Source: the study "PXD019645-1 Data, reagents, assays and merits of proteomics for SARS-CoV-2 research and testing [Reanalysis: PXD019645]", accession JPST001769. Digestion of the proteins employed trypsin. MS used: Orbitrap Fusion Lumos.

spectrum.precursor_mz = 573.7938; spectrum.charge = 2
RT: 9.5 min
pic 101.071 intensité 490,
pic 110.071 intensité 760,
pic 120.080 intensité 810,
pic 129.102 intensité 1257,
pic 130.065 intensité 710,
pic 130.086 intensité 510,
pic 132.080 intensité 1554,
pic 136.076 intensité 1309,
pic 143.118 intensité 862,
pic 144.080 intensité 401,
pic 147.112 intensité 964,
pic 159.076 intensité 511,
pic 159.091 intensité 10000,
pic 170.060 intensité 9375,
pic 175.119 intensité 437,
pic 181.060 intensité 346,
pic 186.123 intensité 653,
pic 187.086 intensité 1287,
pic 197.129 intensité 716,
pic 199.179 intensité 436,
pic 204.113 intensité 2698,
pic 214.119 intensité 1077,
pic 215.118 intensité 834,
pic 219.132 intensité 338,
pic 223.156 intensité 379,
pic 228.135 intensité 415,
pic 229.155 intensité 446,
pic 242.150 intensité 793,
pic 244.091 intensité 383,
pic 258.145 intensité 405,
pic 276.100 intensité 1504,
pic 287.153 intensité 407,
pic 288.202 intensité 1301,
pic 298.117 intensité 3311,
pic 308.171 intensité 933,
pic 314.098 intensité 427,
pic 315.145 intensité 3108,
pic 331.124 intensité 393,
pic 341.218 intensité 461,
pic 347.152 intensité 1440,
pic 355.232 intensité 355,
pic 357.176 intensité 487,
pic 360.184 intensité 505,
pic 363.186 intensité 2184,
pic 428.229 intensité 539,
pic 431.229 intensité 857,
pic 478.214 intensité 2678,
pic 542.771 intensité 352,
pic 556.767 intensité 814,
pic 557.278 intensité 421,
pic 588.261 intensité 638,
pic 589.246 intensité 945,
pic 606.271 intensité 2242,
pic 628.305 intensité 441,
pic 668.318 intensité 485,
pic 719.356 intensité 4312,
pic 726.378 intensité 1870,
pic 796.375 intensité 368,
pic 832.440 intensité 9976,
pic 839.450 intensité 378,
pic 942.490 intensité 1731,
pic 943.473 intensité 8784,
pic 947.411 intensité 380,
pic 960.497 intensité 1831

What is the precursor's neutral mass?
1145.573 Da, found by subtracting 1.00728 from the m/z and multiplying the difference by 2.

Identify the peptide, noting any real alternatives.
WQLLQDSEK
Confidence in the match: high, 99%
Competing matches: none found

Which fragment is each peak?
101.071: Imm-Q | 129.102: y1-H2O | 130.086: y1-NH3 | 147.112: y1 | 159.091: Imm-W | 242.150: int(QL) | 244.091: int(QD) | 258.145: y2-H2O | 287.153: a2 | 298.117: b2-NH3 | 315.145: b2 | 331.124: int(QDS) | 355.232: int(QLL) | 357.176: int(LQD) | 360.184: y6^2 | 363.186: y3 | 428.229: b3 | 478.214: y4 | 588.261: y5-H2O | 589.246: y5-NH3 | 606.271: y5 | 719.356: y6 | 832.440: y7 | 942.490: y8-H2O | 943.473: y8-NH3 | 960.497: y8

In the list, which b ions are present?
b2 and b3.